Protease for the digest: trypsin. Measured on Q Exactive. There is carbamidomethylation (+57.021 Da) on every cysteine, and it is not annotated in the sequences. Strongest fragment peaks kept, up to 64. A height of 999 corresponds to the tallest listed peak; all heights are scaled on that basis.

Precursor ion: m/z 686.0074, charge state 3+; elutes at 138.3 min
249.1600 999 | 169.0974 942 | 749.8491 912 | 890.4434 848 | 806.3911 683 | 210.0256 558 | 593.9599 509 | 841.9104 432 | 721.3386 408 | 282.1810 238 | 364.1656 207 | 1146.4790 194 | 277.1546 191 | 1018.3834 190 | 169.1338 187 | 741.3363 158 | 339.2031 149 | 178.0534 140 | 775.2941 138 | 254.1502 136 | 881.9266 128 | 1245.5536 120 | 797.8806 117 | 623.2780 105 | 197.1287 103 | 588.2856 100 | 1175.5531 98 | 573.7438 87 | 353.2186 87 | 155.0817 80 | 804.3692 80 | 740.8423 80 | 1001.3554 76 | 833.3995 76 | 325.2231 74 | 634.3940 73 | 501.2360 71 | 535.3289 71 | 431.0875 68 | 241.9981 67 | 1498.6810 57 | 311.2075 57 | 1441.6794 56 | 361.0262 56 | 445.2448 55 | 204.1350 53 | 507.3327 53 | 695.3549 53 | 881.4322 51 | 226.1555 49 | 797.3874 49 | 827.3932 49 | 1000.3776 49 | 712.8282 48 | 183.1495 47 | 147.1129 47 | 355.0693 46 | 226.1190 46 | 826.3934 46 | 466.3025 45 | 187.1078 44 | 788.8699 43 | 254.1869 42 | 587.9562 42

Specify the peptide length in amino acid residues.
A total of 18 residues.

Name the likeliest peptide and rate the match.
YLPAIGPVVKQDCNHCGK
ID confidence: 99%

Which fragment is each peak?
ion	m/z
y1	147.11
internal GP	155.08
internal PA	169.10
internal PV-CO	169.13
y2-NH3	187.11
internal PV	197.13
y2	204.14
a2	249.16
internal GPV	254.15
b2	277.15
internal LPA	282.18
internal PAIG	339.20
internal GPVV	353.22
y3	364.17
b4	445.24
y9^2	573.74
y16^3	593.96
y10^2	623.28
y12-NH3^2	712.83
y12^2	721.34
y13-H2O^2	740.84
y13-NH3^2	741.34
y13^2	749.85
y6	775.29
y14-H2O^2	797.39
y14-NH3^2	797.88
y14^2	806.39
y15-NH3^2	833.40
y15^2	841.91
y16-H2O^2	881.43
y16-NH3^2	881.93
y16^2	890.44
y8-H2O	1000.38
y8-NH3	1001.36
y8	1018.38
y9	1146.48
y10	1245.55
y12	1441.68
y13	1498.68